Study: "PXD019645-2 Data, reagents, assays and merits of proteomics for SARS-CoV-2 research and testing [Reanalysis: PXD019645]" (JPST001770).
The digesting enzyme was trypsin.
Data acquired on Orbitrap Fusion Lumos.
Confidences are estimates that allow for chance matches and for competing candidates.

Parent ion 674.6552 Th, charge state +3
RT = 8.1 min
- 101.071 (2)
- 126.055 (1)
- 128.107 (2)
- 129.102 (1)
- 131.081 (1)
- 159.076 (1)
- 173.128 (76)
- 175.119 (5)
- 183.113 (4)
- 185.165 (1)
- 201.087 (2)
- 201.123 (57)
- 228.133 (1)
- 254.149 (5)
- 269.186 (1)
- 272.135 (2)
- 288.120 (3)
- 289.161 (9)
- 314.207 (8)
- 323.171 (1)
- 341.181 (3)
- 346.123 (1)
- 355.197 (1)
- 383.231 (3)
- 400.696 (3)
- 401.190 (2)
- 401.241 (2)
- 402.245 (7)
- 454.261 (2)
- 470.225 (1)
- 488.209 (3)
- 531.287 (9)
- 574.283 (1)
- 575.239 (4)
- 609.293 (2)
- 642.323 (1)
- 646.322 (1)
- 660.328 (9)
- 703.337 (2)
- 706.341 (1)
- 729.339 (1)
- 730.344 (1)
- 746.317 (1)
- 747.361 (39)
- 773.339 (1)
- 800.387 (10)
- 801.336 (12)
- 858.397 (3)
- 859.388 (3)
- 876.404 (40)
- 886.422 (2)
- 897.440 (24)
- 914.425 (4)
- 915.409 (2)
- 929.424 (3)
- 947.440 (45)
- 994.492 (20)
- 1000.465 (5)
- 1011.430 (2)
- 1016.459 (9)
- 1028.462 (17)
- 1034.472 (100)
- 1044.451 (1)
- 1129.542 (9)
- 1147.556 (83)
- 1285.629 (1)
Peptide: SREDSPELNPPPGIEDNR
Match confidence: 99%
Also possible: n/a
Mods: none; Theoretical neutral mass: 2020.9450 Da; Backbone bonds with an ion: 10 of 17
Fragment ions:
y(1): 175.119
y(2)-NH3: 272.135
y(2): 289.161
y(7)++: 400.696
b(4): 488.209
b(5): 575.239
y(6): 703.337
a(7): 773.339
y(7): 800.387
b(7): 801.336
b(16)-H2O++: 858.397
a(8): 886.422
y(8): 897.440
b(8): 914.425
b(17)-H2O++: 915.409
y(9): 994.492
a(9): 1000.465
b(9)-NH3: 1011.430
b(9): 1028.462